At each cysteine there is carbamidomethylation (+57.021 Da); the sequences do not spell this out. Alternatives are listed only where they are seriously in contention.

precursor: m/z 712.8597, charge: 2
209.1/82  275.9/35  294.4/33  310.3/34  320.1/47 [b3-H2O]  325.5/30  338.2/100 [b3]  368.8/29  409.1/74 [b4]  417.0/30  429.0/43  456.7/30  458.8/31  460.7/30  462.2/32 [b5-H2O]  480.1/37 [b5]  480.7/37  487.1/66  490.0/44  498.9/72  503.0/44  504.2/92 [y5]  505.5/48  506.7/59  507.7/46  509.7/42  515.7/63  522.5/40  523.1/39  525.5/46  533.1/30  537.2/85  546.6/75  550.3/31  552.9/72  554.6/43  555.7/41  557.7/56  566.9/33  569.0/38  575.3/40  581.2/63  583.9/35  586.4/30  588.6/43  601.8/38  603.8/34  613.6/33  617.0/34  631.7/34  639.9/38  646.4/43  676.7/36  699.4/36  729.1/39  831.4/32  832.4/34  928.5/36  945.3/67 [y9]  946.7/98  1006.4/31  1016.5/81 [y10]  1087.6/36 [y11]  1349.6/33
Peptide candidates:
#1 VTHAAPQSEASQAK: 90%
Precursor error: -0.5 ppm; Share of listed intensity explained: 19%; Bonds covered: 4 of 13; Residues the ladder does not order: V1-H3, P6-E9, A10-K14

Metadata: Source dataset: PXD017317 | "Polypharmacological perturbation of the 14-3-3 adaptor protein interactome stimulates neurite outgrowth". The sample under study is from Rattus norvegicus. Sample details: material: cortical neuron lysate; time: 7 days in vitro; extract: GST-14-3-3 epsilon pull-down. Digest: trypsin. Instrument used: Orbitrap Fusion. Fragment tolerance: 0.5 m/z.